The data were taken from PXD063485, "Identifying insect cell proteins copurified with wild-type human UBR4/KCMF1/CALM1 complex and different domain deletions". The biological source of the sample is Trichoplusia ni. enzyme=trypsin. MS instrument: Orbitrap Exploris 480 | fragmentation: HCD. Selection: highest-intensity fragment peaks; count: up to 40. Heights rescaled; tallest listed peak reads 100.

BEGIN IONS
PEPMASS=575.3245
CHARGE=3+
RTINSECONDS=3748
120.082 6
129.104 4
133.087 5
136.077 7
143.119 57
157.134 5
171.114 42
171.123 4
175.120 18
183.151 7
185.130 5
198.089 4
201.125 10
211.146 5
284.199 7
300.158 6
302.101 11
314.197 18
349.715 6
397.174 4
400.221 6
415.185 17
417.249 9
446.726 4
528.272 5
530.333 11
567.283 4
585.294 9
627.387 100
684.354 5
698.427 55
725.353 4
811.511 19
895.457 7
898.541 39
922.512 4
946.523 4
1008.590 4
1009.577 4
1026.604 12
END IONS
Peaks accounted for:
- y1 +R, 175.12
- y3 +LE, 417.25
- y4 +L, 530.33
- y5 +P, 627.39
- y5²⁺, 314.20
- y6 +A, 698.43
- y6²⁺, 349.72
- y7 +I, 811.51
- y8 +S, 898.54
- y9 +Q, 1026.60
- b2 +AV, 171.11
- b3 +L, 284.20
- b6 +ADD, 585.29
- y3-NH3, 400.22
- y9-H2O, 1008.59
- y9-NH3, 1009.58
- b6-H2O, 567.28
- b9-H2O, 895.46
- a2, 143.12
- internal-LA-CO, 157.13
- internal-PL-CO, 183.15
- internal-LA, 185.13
- internal-SI, 201.13
- internal-PL, 211.15
- internal-LAD, 300.16
- internal-ADD, 302.10
- internal-LADD, 415.19
Plausible peptides:
- AVLADDLQSIAPLLER (prob. 0.99)
PTMs: none
Formula: C76H130N20O25
Monoisotopic mass: 1722.9516 Da
Mass error: +0.0 ppm
Explained intensity: 89%
Bond coverage: 11 of 15